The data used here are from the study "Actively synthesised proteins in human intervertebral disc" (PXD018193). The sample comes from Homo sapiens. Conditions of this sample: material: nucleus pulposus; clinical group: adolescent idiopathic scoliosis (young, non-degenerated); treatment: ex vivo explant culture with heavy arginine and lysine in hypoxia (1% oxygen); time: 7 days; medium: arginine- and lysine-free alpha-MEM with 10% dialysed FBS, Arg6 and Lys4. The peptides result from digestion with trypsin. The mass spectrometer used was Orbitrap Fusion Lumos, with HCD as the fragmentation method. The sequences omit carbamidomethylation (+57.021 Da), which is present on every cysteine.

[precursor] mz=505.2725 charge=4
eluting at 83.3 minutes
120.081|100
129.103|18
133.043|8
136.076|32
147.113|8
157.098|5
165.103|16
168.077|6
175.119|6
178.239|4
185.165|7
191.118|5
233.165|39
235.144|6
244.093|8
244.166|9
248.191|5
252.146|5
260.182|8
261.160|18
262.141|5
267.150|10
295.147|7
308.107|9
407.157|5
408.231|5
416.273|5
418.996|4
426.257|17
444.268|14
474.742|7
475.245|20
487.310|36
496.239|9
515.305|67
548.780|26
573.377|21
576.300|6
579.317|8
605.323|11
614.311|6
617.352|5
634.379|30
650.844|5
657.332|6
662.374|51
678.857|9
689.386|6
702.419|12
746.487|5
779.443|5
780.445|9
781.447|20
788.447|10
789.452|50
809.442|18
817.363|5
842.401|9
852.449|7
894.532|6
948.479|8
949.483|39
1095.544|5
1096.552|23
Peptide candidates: {"R[Label:13C(6)]PPSAFFLFCSEYR[Label:13C(6)]PK[Label:2H(4)]": "near certain"}
PTMs: a heavy SILAC label on R1, a heavy SILAC label on R14 and a SILAC label on K16
Source protein: High mobility group protein B1 (HMGB1, P09429)
Location: 97-112
Precursor neutral mass: 2017.061 Da
Interpreted peaks: 120.08: F immonium, 133.04: C(cam) immonium, 136.08: Y immonium, 233.17: int. FL-CO, 248.19: y2, 260.18: b2, 261.16: int. FL, 267.15: int. FF-CO, 295.15: int. FF, 308.11: int. FC, 408.23: int. FFL, 416.27: a4, 426.26: b4-H2O, 444.27: b4, 475.25: y7^2+, 487.31: a5, 515.31: b5, 548.78: y8^2+, 573.38: y4, 605.32: y9^2+, 634.38: a6, 662.37: b6, 678.86: y10^2+, 702.42: y5, 781.45: a7, 789.45: y6, 809.44: b7, 949.48: y7, 1096.55: y8